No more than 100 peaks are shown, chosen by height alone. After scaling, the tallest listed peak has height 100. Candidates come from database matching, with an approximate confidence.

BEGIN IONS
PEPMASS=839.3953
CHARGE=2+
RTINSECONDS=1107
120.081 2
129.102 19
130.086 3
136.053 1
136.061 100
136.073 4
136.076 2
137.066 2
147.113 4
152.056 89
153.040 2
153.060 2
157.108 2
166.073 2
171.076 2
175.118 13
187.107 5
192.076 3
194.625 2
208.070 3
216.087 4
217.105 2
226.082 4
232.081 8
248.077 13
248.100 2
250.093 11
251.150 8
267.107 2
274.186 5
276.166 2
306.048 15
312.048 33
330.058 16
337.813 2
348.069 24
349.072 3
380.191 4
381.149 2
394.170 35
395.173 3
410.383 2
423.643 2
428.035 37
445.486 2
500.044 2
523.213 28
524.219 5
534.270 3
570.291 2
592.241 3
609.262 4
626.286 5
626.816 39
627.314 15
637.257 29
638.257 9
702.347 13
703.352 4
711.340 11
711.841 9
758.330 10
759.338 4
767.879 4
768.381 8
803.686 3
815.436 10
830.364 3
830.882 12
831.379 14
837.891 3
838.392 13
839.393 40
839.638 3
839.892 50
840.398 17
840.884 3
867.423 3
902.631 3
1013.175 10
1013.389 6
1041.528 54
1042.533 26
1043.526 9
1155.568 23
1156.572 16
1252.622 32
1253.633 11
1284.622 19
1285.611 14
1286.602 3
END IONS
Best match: (+27.99)-DIHENPELGNQEVR (confidence 0.75) or another sequence or form (confidence 0.25)
Observed mass: 1676.776 Da
Peak labels:
  157.108 y1-H2O
  175.118 y1
  274.186 y2
  380.191 IHE internal
  381.149 HEN internal
  394.170 b3
  395.173 b3 isotope
  523.213 b4
  524.219 b4 isotope
  609.262 a5
  637.257 b5
  638.257 b5 isotope
  702.347 y6
  703.352 y6 isotope
  711.340 y12++
  711.841 y12++ isotope
  767.879 y13++
  815.436 y7
  830.882 prec-NH3++
  831.379 prec-NH3++ isotope
  839.393 prec++
  839.892 prec++ isotope
  840.398 prec++ 2nd isotope
  1041.528 y9
  1042.533 y9 isotope
  1155.568 y10
  1156.572 y10 isotope
  1284.622 y11

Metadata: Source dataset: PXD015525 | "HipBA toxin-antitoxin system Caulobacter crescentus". This one is from Caulobacter vibrioides NA1000. The sample: strain: NA1000; material: cells; genotype: wild type; time: exponential phase; medium: PYE; extract: SCX fraction, IMAC phosphopeptide enrichment. Digestion protease: trypsin. Instrument and fragmentation method: Q Exactive, HCD.